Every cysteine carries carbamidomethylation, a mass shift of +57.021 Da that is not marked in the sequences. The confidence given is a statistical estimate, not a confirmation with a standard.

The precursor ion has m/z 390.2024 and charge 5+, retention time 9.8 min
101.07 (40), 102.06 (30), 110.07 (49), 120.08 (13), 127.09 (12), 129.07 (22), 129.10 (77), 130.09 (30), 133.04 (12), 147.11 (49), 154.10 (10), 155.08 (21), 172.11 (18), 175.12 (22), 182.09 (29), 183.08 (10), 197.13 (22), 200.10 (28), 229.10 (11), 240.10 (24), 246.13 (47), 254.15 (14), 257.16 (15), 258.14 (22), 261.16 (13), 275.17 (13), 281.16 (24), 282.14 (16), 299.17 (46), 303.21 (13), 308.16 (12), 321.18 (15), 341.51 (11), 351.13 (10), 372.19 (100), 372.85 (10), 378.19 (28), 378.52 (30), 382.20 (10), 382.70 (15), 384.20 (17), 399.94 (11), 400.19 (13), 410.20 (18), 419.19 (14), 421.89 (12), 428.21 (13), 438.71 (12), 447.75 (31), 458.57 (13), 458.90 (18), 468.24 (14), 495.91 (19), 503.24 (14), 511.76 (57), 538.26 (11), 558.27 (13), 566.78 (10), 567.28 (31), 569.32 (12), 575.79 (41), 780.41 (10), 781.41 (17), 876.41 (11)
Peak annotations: y1 +K (147.11), y2 +Q (275.17), y7++ (468.24), y8++ +S (511.76), y8+++ (341.51), y9++ +Q (575.79), y10+++ +I (421.89), b2 +QA (200.10), b3 +V (299.17), b4 +E (428.21), b14+++ (558.27), y1-H2O (129.10), y1-NH3 (130.09), y2-H2O (257.16), y2-NH3 (258.14), y6-H2O (780.41), y8-NH3++ (503.24), y9-H2O++ (566.78), y9-NH3++ (567.28), b2-H2O (182.09), b2-NH3 (183.08), b3-H2O (281.16), b3-NH3 (282.14), b4-H2O (410.20), b5-H2O (538.26), a1 (101.07), a2 (172.11), Imm-E (102.06), Imm-H (110.07)
First choice: QAVEQQIQSHRETHQK (0.99)
Chemical formula: C80H131N29O28
Bond coverage: 9 of 15
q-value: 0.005
Species: Homo sapiens

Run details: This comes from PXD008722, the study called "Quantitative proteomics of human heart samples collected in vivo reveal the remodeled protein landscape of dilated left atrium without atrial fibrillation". Organism: Homo sapiens. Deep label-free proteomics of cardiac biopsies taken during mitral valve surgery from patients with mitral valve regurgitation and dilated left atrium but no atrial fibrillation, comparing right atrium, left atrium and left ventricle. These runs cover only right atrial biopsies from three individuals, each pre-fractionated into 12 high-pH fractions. Experimental condition: material: right atrium biopsy; clinical group: mitral valve regurgitation; fraction: 7. The proteins underwent trypsin digestion. The peptide ions were fragmented by HCD; the mass spectrometer was Q Exactive.